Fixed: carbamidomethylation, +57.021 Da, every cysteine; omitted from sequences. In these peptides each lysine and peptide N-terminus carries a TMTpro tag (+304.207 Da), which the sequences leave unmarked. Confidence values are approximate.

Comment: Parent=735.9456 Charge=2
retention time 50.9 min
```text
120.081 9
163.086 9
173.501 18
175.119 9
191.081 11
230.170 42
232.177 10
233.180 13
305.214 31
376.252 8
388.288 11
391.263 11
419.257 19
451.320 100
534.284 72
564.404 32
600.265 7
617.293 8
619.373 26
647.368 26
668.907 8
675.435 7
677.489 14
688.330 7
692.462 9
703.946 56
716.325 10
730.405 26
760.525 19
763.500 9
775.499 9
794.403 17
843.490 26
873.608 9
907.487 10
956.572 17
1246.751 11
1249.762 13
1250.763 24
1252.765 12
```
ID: NDIM[Oxidation]LIK
Probability: 0.55
Alternative assignments: NDLM[Oxidation]LIK, 0.15; NDIM[Oxidation]LLK, 0.15; NDLM[Oxidation]LLK, 0.15
Peak annotations, taking the likeliest candidate: 305.214 (whole tag) | 391.263 (a1) | 419.257 (b1) | 451.320 (y1) | 534.284 (b2) | 564.404 (y2) | 619.373 (a3) | 647.368 (b3) | 677.489 (y3) | 703.946 (prec-CH4SO 2+) | 730.405 (b4-CH4SO) | 760.525 (y4-CH4SO) | 794.403 (b4) | 843.490 (b5-CH4SO) | 873.608 (y5-CH4SO) | 907.487 (b5) | 956.572 (b6-CH4SO)

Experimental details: The sample was taken from Rattus norvegicus. Experimental condition: material: whole brain. Cleaved with trypsin. Instrument: Orbitrap Fusion (fragmentation by HCD).